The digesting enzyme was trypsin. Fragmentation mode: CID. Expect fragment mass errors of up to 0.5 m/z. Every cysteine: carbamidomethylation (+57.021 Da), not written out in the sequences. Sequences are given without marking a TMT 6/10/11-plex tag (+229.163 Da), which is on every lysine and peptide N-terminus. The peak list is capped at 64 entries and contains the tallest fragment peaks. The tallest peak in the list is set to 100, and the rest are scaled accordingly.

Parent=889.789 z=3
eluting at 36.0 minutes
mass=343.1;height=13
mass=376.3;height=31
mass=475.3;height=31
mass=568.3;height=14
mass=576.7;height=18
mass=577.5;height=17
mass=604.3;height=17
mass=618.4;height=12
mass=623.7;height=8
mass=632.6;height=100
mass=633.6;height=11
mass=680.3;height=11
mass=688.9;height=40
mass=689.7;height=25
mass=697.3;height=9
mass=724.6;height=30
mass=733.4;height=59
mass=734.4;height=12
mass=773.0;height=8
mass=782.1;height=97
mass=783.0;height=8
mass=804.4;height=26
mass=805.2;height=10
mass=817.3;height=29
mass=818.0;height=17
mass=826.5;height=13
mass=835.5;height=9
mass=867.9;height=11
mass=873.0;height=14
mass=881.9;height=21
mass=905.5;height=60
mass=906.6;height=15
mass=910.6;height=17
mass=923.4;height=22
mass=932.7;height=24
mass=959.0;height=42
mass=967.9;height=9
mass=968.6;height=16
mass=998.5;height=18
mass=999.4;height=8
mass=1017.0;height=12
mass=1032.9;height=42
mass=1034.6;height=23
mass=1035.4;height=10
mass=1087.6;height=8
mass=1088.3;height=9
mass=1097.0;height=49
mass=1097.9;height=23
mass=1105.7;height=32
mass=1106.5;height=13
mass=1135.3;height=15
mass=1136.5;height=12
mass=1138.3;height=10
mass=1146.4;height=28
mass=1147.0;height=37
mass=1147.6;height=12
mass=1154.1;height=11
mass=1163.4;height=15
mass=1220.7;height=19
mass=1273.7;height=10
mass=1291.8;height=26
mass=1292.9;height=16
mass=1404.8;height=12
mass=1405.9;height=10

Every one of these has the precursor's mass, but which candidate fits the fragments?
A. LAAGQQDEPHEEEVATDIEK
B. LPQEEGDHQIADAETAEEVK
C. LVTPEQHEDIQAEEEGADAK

Candidate B. Matches (b and y ions) = 11 for A, 30 for B and 7 for C.

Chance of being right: 0.99
Fragment matches: 343.1 is b_1, 376.3 is y_1, 475.3 is y_2, 568.3 is b_3, 604.3 is y_3, 632.6 is b_9²⁺, 688.9 is b_10²⁺, 697.3 is b_4, 724.6 is b_11²⁺, 733.4 is y_4, 734.4 is y_4 isotope, 773.0 is b_12-H2O²⁺, 782.1 is b_12²⁺, 804.4 is y_5, 817.3 is b_13²⁺, 826.5 is b_5, 835.5 is y_13²⁺, 873.0 is b_14-H2O²⁺, 881.9 is b_14²⁺, 905.5 is y_6, 906.6 is y_6 isotope, 923.4 is b_15-H2O²⁺, 932.7 is b_15²⁺, 959.0 is b_16-H2O²⁺, 967.9 is b_16²⁺, 998.5 is b_7, 999.4 is b_7 isotope, 1032.9 is b_17²⁺, 1034.6 is y_7, 1035.4 is y_7 isotope, 1087.6 is y_8-H2O, 1097.0 is b_18²⁺, 1105.7 is y_8, 1106.5 is y_8 isotope, 1147.0 is b_19²⁺, 1220.7 is y_9, 1273.7 is y_10-H2O, 1291.8 is y_10, 1292.9 is y_10 isotope, 1404.8 is y_11, 1405.9 is y_11 isotope